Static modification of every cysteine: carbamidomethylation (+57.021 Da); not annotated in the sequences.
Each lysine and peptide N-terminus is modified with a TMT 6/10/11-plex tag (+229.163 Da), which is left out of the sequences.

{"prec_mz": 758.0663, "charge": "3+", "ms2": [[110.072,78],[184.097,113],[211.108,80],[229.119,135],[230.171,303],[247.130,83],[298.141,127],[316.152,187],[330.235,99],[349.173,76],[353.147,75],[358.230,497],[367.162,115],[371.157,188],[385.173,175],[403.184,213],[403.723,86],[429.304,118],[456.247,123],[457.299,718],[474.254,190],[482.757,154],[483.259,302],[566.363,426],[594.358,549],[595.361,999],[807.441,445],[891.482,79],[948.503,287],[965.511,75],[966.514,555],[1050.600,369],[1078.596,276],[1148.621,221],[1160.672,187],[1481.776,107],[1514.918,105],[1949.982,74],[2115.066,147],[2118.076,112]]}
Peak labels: b1 358.230, a1 330.235, a3 595.361, H immonium 110.072, tag ion 230.171
Proposed sequence: QQHGEANKENIRQDF
Assignment confidence: tentative
Neutral mass: 2271.177 Da

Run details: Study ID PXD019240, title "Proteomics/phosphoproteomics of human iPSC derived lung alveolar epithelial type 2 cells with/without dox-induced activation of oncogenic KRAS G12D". The sample analysed here came from Homo sapiens. Sample details: strain: iPSC line with NKX2-1 GFP and SFTPC tdTomato reporters; material: iPSC-derived alveolar epithelial type 2 cells; genotype: doxycycline-inducible KRAS G12D in AAVS1; extract: whole proteome; tmt mix: doxycycline vs vehicle. enzyme=trypsin. Instrument: Q Exactive HF-X. Fragment peaks have been charge-reduced to 1+ wherever their charge could be determined.